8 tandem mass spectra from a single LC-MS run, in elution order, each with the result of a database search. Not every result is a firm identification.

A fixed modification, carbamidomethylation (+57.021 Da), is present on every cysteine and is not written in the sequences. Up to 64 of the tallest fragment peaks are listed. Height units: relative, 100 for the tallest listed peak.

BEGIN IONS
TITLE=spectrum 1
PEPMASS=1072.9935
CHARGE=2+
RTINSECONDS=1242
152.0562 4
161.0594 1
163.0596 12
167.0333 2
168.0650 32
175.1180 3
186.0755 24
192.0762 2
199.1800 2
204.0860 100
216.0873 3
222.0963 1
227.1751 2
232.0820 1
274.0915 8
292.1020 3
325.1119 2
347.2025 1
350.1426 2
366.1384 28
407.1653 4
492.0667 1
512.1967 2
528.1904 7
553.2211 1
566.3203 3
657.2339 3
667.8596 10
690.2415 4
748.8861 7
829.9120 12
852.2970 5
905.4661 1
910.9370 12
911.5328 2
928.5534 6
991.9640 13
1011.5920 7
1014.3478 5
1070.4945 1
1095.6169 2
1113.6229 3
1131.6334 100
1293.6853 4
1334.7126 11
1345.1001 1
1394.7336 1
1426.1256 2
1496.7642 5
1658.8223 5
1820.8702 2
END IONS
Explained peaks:
- 168.0650: HexNAc-2H2O
- 175.1180: y1+
- 186.0755: HexNAc-H2O
- 199.1800: a2+
- 204.0860: HexNAc
- 227.1751: b2+
- 347.2025: y3+
- 366.1384: HexHexNAc
- 528.1904: Hex2HexNAc
- 566.3203: Y1++
- 667.8596: Y2++
- 748.8861: Y3++
- 829.9120: Y4++
- 910.9370: Y5++
- 928.5534: Y0+
- 1131.6334: Y1+
- 1334.7126: Y2+
- 1496.7642: Y3+
- 1658.8223: Y4+
- 1820.8702: Y5+
First choice: IILNQTAR, glycosylated (about 1216 Da of glycan, composition uncertain)
Chance of being right: 0.90

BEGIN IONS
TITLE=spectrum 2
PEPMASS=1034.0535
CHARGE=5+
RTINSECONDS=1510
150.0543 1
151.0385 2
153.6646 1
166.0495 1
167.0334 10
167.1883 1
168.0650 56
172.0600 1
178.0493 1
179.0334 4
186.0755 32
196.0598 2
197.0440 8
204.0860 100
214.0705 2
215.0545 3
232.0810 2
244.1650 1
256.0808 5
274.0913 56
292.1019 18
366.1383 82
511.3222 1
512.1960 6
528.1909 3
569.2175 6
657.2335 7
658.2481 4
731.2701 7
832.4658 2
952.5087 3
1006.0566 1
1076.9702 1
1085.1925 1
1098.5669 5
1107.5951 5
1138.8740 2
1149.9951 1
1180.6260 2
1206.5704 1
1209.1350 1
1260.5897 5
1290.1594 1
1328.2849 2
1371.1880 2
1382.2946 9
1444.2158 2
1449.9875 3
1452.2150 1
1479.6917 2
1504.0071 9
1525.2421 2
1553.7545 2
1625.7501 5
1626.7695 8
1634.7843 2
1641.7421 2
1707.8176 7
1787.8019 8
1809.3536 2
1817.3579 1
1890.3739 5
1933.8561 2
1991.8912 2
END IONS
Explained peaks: none made
First choice: no reliable match

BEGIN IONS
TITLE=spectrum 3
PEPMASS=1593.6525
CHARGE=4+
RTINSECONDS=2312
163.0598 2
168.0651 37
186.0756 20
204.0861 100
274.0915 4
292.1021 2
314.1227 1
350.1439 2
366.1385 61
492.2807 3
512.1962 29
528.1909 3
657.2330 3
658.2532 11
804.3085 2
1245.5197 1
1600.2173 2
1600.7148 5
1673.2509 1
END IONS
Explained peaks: none made
First choice: unknown

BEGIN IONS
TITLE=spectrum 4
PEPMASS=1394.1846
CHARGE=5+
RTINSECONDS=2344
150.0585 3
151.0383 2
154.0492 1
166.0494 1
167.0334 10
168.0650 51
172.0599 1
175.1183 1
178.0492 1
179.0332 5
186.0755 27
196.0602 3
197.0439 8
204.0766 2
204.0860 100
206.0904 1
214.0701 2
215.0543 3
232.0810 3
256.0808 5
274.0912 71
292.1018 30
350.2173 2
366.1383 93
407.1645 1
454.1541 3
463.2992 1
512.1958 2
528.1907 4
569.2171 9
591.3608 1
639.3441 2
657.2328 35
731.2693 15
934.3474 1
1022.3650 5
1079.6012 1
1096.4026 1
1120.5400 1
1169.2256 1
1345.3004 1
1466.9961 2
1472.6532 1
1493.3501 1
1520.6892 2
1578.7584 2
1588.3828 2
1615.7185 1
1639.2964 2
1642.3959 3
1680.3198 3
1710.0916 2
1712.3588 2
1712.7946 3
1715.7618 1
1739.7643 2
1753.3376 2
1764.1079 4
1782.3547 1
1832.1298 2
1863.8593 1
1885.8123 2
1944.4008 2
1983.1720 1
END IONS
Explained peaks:
- 168.0650: HexNAc-2H2O
- 175.1183: y1+
- 186.0755: HexNAc-H2O
- 204.0860: HexNAc
- 274.0912: NeuAc-H2O
- 292.1018: NeuAc
- 350.2173: b3+
- 366.1383: HexHexNAc
- 463.2992: b4+
- 512.1958: HexHexNAcFuc
- 528.1907: Hex2HexNAc
- 591.3608: b5+
- 639.3441: y5+
- 657.2328: HexHexNAcNeuAc
- 1079.6012: b9+
- 1120.5400: Y1+++
- 1169.2256: Y1+Fuc+++
- 1578.7584: Y0++
- 1680.3198: Y1++
- 1753.3376: Y1+Fuc++
First choice: VIHLQFNNIASITDDTFCKANDTSYIR with an N-glycan of about 3809 Da, composition not settled, taking the precursor as the M+1 isotope peak
Chance of being right: 0.90

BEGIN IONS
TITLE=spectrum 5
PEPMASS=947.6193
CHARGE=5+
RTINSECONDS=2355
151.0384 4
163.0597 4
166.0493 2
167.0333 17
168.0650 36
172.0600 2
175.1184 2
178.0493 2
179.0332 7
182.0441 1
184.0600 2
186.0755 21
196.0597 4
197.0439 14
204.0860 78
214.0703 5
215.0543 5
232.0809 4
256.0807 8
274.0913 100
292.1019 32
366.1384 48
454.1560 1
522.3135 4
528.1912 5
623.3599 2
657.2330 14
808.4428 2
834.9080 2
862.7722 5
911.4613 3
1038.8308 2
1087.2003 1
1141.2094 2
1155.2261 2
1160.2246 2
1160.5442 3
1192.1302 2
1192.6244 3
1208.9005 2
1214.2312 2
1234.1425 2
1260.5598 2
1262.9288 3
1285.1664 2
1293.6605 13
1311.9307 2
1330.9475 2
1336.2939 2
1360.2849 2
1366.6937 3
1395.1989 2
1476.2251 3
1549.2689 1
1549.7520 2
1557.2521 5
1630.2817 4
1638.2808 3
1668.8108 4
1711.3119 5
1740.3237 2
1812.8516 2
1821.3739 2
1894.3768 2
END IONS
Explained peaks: none made
First choice: no confident match

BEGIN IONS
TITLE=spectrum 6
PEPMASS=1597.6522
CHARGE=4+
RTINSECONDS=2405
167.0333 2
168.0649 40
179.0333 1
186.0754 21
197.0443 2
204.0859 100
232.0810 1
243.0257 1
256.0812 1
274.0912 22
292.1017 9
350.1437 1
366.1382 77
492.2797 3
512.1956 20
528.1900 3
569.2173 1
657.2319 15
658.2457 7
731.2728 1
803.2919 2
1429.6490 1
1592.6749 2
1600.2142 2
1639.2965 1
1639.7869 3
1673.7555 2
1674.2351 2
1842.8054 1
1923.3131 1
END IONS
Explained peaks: none made
First choice: unknown

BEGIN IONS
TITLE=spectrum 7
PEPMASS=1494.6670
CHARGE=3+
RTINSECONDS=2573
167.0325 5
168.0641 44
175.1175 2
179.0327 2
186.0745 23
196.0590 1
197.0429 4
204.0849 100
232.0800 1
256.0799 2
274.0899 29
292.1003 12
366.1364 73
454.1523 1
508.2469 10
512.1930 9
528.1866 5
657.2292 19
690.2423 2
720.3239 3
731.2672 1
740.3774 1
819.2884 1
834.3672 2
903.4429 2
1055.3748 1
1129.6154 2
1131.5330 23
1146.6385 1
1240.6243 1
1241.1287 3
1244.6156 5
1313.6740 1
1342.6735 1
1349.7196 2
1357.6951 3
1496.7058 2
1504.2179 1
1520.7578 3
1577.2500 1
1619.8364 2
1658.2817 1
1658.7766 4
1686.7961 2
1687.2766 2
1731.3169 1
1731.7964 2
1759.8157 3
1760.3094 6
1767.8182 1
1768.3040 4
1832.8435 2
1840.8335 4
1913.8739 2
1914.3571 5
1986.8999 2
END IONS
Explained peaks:
- 168.0641: HexNAc-2H2O
- 175.1175: y1+
- 186.0745: HexNAc-H2O
- 204.0849: HexNAc
- 274.0899: NeuAc-H2O
- 292.1003: NeuAc
- 366.1364: HexHexNAc
- 508.2469: y4+
- 528.1866: Hex2HexNAc
- 657.2292: HexHexNAcNeuAc
- 720.3239: y6+
- 740.3774: b7-NH3+
- 834.3672: y7+
- 903.4429: b8-NH3+
- 1131.5330: y10+
- 1146.6385: b10+
- 1240.6243: Y1++
- 1241.1287: Y1++ isotope
- 1244.6156: y11+
- 1357.6951: y12+
- 1504.2179: Y4++
- 1520.7578: y13+
- 1619.8364: y14+
First choice: LLNTTDVYLLPSLNPDGFER, glycosylated (about 2205 Da of glycan, composition uncertain)
Chance of being right: 0.90

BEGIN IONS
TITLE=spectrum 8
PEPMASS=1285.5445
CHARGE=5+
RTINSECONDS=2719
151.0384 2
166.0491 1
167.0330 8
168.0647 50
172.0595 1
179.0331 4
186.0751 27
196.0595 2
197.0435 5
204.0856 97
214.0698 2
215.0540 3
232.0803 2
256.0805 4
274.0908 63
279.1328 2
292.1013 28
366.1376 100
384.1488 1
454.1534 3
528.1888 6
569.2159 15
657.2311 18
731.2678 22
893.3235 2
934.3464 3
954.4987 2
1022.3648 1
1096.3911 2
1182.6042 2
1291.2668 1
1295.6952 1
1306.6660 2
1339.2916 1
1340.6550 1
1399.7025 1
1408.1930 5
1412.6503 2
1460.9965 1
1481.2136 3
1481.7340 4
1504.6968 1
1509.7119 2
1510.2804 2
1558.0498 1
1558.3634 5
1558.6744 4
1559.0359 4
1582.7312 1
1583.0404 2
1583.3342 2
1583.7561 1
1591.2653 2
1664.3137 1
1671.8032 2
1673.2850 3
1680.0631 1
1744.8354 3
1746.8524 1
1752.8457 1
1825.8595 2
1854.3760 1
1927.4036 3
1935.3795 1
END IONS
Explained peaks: none made
First choice: none found

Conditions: The peptides come from proteins digested with trypsin. Precursors were fragmented using HCD.